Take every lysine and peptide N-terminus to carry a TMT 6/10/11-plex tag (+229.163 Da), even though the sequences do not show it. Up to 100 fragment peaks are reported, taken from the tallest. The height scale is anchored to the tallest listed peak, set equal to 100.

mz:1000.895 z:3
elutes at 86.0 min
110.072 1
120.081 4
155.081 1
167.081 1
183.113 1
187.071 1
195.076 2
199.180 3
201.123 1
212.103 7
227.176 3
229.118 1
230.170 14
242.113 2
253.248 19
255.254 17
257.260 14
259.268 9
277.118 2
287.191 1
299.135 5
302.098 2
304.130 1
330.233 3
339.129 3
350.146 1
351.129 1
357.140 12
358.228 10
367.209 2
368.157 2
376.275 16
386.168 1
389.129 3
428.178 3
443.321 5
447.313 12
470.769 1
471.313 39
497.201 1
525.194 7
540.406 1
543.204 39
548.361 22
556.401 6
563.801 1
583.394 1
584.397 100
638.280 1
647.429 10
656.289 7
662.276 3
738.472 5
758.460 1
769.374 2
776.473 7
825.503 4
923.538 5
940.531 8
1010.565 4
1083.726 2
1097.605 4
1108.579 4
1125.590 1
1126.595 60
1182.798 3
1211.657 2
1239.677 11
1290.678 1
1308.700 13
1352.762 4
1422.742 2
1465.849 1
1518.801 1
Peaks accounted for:
  376.275 y1
  447.313 y2
  548.361 y3
  647.429 y4
  776.473 y5
  923.538 y6
  1010.565 y7
  1097.605 y8
  1211.657 y9
  1308.700 y10
  1422.742 y11
  287.191 b1
  358.228 b2
  471.313 b3
  584.397 b4
  738.472 b6
  825.503 b7
  940.531 b8
  1126.595 b10
  1239.677 b11
  1352.762 b12
  1465.849 b13
  758.460 y5-H2O
  1290.678 y10-H2O
  1518.801 y12-NH3
  1108.579 b10-H2O
  330.233 a2
  443.321 a3
  556.401 a4
  155.081 int(PG)
  183.113 int(VT-H2O)
  187.071 int(DA)
  199.180 int(IL-CO)
  201.123 int(VT)
  212.103 int(NP)
  227.176 int(IL)
  229.118 int(DI)
  242.113 int(PGS)
  277.118 int(FE)
  299.135 int(PNS)
  302.098 int(DAD)
  357.140 int(PGSD)
  386.168 int(PNSS)
  389.129 int(SDAD)
  428.178 int(PGSDA)
  543.204 int(PGSDAD)
  662.276 int(PNSSFE)
  120.081 F immonium
  230.170 tag ion
Shortlist:
1. GAILPGSDADIIILNPNSSFEVTAK [very high]
PTMs: only the fixed ones | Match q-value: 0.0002 | Protein match: dihydropyrimidinase (KIW84_020585, A0A9D4Y6S0) | Neutral mass: 2999.663 Da | Residues the ladder does not order: P5-G6, A9-D10

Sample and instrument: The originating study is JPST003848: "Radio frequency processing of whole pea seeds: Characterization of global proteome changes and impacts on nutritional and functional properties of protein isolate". This sample is of Lathyrus oleraceus subsp. oleraceus origin. Yellow pea seeds were treated with radio frequency processing and the protein isolate was analysed by TMT-labelled global proteomics. Runs are fractions of two TMT plexes; the mixed conditions are labelled within each run. Sample details: material: seed protein isolate. Enzymatic digestion was performed using trypsin. The instrument was Q Exactive.